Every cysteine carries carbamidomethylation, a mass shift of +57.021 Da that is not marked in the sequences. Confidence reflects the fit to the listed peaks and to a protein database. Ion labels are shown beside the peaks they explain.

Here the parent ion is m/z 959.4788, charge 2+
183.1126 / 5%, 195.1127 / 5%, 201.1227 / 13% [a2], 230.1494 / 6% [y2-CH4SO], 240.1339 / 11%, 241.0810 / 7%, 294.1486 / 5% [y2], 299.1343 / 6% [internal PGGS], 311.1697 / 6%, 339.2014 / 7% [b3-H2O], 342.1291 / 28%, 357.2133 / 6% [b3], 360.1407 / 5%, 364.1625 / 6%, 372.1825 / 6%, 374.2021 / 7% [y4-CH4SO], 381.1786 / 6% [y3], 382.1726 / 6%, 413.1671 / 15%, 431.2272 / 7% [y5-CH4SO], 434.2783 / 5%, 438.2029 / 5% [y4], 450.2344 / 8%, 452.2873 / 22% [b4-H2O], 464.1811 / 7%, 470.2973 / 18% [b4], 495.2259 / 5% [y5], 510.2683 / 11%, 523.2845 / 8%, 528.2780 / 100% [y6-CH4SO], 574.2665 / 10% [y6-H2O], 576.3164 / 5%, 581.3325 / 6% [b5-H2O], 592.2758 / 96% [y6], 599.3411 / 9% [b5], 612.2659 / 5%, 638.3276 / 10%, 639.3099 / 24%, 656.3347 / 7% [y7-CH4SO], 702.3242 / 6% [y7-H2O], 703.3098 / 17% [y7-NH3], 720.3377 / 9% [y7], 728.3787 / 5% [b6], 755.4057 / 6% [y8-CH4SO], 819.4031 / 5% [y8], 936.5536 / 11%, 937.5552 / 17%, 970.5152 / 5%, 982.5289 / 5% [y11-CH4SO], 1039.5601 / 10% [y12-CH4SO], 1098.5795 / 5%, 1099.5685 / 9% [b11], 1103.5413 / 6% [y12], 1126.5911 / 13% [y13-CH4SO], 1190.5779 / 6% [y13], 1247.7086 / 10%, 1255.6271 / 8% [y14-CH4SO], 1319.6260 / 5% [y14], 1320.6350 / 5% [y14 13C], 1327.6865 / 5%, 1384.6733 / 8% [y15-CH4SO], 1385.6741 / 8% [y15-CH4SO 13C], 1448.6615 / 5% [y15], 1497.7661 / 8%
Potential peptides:
  EVKLEESGGGLVQPGGSM(ox)K | 0.65
  EVKIEESGGGLVQPGGSM(ox)K | 0.20
The I/L forms fit the peaks equally well.
Observed mass: 1916.943 Da

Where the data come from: Digest: trypsin. MS/MS on Q Exactive, fragmentation by HCD.